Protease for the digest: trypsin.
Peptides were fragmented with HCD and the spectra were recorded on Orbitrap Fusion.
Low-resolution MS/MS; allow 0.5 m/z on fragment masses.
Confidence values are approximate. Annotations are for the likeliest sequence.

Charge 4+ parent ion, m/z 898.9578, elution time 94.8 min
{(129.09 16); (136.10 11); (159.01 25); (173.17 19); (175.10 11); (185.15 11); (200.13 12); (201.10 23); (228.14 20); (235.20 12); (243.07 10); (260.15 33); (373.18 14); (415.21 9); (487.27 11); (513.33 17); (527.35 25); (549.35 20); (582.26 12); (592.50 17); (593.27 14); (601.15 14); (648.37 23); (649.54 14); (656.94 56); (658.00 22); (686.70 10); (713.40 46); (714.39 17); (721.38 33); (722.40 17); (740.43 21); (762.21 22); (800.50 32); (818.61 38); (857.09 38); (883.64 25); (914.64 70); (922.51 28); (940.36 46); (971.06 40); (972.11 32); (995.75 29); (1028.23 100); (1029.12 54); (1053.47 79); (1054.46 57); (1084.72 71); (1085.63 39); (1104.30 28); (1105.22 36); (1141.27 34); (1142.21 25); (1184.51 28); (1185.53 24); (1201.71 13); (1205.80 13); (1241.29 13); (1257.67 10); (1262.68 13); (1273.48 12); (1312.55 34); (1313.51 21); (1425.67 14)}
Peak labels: y1-H2O (129.09) | y2-H2O (200.13) | b2 (201.10) | y4 (487.27) | b10++ (527.35) | b12++ (656.94) | b13++ (713.40) | y6 (721.38) | y6 M+1 (722.40) | y14++ (800.50) | y15++ (857.09) | b16++ (883.64) | y16++ (914.64) | b9 (940.36) | y17++ (971.06) | y18++ (1028.23) | b10 (1053.47) | b10 M+1 (1054.46) | y19++ (1084.72) | y20++ (1141.27) | b11 (1184.51) | b11 M+1 (1185.53) | b12 (1312.55) | b12 M+1 (1313.51) | b13 (1425.67)
Peptide call: SLIAGHMTEIMQLLNLDLADDSLM(+15.99)ETPHRIAK
How sure: 90%
Modified residues: oxidation on M24
Formula: C154H258N42O50S3
Calculated monoisotopic mass: 3591.8099 Da
Precursor error: -2.2 ppm
Matched intensity: 55%
Backbone bonds with an ion: 13 of 31
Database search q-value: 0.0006
Residues whose order the peaks leave open: S1-L2, I3-E9, A19-T26, P27-H28, R29-K32